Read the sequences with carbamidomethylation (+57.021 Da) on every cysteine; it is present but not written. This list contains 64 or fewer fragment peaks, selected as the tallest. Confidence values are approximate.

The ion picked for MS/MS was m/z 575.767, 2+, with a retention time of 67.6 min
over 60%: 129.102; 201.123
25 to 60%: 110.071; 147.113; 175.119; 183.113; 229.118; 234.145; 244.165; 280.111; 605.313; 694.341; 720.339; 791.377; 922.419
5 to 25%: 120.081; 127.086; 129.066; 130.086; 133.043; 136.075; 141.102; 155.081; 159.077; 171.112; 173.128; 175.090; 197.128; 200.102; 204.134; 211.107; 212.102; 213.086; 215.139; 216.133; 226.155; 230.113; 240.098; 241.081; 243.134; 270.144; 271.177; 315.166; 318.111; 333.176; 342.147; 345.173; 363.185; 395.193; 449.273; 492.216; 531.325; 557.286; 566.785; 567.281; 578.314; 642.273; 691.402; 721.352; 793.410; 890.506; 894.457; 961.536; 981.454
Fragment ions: {"129.102": "y1-H2O", "130.086": "y1-NH3", "147.113": "y1", "201.123": "a2", "211.107": "b2-H2O", "216.133": "y2-H2O", "229.118": "b2", "234.145": "y2", "318.111": "internal MAD", "342.147": "b3-H2O", "345.173": "y3-H2O", "363.185": "y3", "605.313": "y5", "720.339": "y6", "791.377": "y7", "922.419": "y8"}
Ranked matches: {"EVMADLEESK": "99%"}
Theoretical neutral mass: 1149.5224 Da | Intensity explained: 43% | Bonds covered: 7 of 9 | From protein: AMP deaminase 2 (Ampd2, Q9DBT5) | Residues the ladder does not order: E1-V2, L6-E7

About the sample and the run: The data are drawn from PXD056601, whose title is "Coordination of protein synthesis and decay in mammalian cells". Sample source (organism): Mus musculus. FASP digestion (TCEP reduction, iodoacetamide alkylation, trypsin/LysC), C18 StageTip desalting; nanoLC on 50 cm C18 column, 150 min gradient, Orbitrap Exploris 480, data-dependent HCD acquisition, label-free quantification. Proteins were cut into peptides with trypsin. The mass spectrometer used was Orbitrap Exploris 480, with HCD as the fragmentation method.